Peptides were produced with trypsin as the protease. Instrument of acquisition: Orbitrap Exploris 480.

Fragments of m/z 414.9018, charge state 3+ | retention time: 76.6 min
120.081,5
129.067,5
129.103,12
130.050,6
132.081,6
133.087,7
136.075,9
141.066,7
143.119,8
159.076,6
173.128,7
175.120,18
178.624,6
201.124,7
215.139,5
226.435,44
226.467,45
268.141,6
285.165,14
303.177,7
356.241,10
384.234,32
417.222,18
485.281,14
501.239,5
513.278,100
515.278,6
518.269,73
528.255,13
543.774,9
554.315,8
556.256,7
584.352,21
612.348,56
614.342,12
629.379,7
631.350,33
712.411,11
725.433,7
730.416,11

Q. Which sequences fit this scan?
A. RQVEVLTNQR
Assignment confidence: very high

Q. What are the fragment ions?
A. y(1) 175.120, LT internal 215.139, b(2)-NH3 268.141, b(2) 285.165, y(2) 303.177, a(3) 356.241, b(3) 384.234, y(3) 417.222, a(4) 485.281, y(4)-NH3 501.239, b(4) 513.278, y(4) 518.269, a(5) 584.352, b(5) 612.348, y(5) 631.350, y(6)-H2O 712.411, b(6) 725.433, y(6) 730.416

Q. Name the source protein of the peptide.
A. Desmin (DES, P17661), residues 164 to 173.

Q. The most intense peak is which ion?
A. m/z 513.278 is assigned as b(4), that is, the first 4 residues (RQVE), charge 1+.

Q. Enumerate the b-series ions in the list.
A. b2, b3, b4, b5 and b6.